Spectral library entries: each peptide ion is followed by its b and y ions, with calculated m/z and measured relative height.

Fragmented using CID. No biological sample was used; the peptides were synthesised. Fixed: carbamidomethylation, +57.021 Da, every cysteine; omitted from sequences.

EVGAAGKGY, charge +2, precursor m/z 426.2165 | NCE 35
m_z:182.081; i:12; label:y1
m_z:229.118; i:12; label:b2
m_z:239.103; i:15; label:y2
m_z:283.650; i:1; label:y6++
m_z:286.140; i:1; label:b3
m_z:312.161; i:24; label:y7++
m_z:335.680; i:4; label:b8++
m_z:357.177; i:5; label:b4
m_z:361.695; i:6; label:y8++
m_z:367.198; i:5; label:y3
m_z:495.256; i:100; label:y5
m_z:566.293; i:4; label:y6
m_z:613.330; i:1; label:b7
m_z:623.315; i:41; label:y7
m_z:670.352; i:4; label:b8

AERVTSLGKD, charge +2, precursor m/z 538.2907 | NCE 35
m_z:201.087; i:1; label:b2
m_z:262.140; i:8; label:y2
m_z:319.161; i:12; label:y3
m_z:357.188; i:8; label:b3
m_z:407.725; i:1; label:b8++
m_z:432.245; i:5; label:y4
m_z:438.251; i:10; label:y8++
m_z:456.257; i:7; label:b4
m_z:471.772; i:32; label:b9++
m_z:502.772; i:30; label:y9++
m_z:519.277; i:12; label:y5
m_z:557.304; i:14; label:b5
m_z:620.325; i:4; label:y6
m_z:644.336; i:14; label:b6
m_z:719.393; i:5; label:y7
m_z:757.420; i:92; label:b7
m_z:814.442; i:100; label:b8
m_z:875.495; i:1; label:y8
m_z:942.537; i:1; label:b9

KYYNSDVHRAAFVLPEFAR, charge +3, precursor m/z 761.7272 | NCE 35
m_z:261.637; i:1; label:y4++
m_z:292.166; i:3; label:b2
m_z:310.164; i:1; label:y5++
m_z:393.224; i:8; label:y3
m_z:455.229; i:2; label:b3
m_z:504.233; i:2; label:b8++
m_z:525.293; i:3; label:y9++
m_z:560.811; i:1; label:y10++
m_z:569.272; i:2; label:b4
m_z:582.283; i:5; label:b9++
m_z:617.802; i:6; label:b10++
m_z:619.320; i:37; label:y5
m_z:638.862; i:8; label:y11++
m_z:653.320; i:13; label:b11++
m_z:656.304; i:1; label:b5
m_z:707.391; i:9; label:y12++
m_z:726.855; i:15; label:b12++
m_z:732.404; i:15; label:y6
m_z:756.925; i:5; label:y13++
m_z:771.331; i:6; label:b6
m_z:776.389; i:14; label:b13++
m_z:814.439; i:9; label:y14++
m_z:831.472; i:11; label:y7
m_z:832.931; i:23; label:b14++
m_z:857.955; i:16; label:y15++
m_z:870.399; i:3; label:b7
m_z:881.457; i:2; label:b15++
m_z:914.976; i:35; label:y16++
m_z:945.979; i:11; label:b16++
m_z:978.541; i:14; label:y8
m_z:996.508; i:100; label:y17++
m_z:1007.458; i:3; label:b8
m_z:1019.513; i:4; label:b17++
m_z:1049.578; i:5; label:y9
m_z:1055.031; i:3; label:b18++
m_z:1078.040; i:99; label:y18++
m_z:1120.615; i:8; label:y10